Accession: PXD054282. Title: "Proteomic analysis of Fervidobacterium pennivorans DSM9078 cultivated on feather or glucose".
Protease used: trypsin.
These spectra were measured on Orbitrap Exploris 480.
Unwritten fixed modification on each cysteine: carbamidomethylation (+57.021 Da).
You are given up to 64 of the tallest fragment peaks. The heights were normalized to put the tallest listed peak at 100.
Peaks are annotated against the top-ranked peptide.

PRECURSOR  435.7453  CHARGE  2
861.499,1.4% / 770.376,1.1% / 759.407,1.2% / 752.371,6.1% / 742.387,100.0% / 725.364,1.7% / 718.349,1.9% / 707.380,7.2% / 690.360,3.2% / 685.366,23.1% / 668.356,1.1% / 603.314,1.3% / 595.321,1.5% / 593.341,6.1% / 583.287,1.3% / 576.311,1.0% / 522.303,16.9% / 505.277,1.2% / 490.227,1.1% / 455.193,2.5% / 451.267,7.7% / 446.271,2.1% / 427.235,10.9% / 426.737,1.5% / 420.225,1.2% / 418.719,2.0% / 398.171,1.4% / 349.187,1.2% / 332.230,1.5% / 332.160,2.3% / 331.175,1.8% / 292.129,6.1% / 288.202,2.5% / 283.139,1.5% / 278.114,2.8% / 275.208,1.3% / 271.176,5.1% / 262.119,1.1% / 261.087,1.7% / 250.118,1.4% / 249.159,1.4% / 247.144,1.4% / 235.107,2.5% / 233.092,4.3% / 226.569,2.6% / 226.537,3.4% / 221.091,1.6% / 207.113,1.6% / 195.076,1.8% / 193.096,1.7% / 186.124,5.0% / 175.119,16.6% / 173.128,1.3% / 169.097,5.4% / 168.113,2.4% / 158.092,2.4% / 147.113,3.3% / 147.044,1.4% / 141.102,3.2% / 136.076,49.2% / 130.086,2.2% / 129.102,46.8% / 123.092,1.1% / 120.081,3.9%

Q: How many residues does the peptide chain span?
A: 7 residues long.

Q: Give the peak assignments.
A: 175.119 = y1 +R; 288.202 = y2 +I; 451.267 = y3 +Y; 522.303 = y4 +A; 685.366 = y5 +Y; 742.387 = y6 +G; 186.124 = b2 +KG; 349.187 = b3 +Y; 420.225 = b4 +A; 583.287 = b5 +Y; 158.092 = y1-17; 271.176 = y2-17; 505.277 = y4-17; 725.364 = y6-17; 168.113 = b2-18; 169.097 = b2-17; 331.175 = b3-18; 332.160 = b3-17; 283.139 = b5-18^2+; 426.737 = parent-18^2+; 427.235 = parent-17^2+; 193.096 = int GY-28; 207.113 = int YA-28; 221.091 = int GY; 235.107 = int YA; 292.129 = int GYA; 398.171 = int YAY; 455.193 = int GYAY; 136.076 = imm(Y)

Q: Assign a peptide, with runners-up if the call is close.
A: KGYAYIR
Estimated probability: 0.99

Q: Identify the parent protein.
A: NADH:ubiquinone oxidoreductase, NADH-binding (51 kD) subunit (Ferpe_0861, H9UBT2), residues 268 to 274.

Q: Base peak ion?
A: You are looking at y6 at m/z 742.387, which corresponds to the last 6 residues (GYAYIR), charge 1+.

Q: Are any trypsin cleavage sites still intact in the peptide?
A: Missed sites: 1, after K1.